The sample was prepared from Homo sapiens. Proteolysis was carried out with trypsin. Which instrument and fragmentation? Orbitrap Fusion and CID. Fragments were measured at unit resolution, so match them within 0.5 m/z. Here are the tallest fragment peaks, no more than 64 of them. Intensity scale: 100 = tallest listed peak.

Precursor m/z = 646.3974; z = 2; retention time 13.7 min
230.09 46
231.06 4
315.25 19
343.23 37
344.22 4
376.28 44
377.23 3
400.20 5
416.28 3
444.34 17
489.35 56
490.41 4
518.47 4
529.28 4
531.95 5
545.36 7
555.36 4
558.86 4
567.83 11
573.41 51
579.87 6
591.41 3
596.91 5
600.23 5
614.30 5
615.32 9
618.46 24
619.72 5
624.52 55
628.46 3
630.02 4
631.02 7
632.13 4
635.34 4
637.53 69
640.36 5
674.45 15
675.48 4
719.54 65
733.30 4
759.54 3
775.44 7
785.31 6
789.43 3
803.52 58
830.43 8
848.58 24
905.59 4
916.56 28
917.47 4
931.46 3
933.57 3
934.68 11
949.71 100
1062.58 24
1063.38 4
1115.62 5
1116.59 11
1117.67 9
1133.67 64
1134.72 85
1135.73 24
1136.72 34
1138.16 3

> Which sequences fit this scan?
1. (+229.16)-LTETELK(+229.16) [high]

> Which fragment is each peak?
a1 315.25
b1 343.23
y1 376.28
y1 M+1 377.23
b2 444.34
y2 489.35
y2 M+1 490.41
a3 545.36
b3-H2O 555.36
b3 573.41
y3 618.46
precursor-H2O^2 637.53
b4 674.45
b4 M+1 675.48
y4 719.54
b5 803.52
y5 848.58
b6 916.56
b6 M+1 917.47
y6 949.71

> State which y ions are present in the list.
y1, y2, y3, y4, y5 and y6.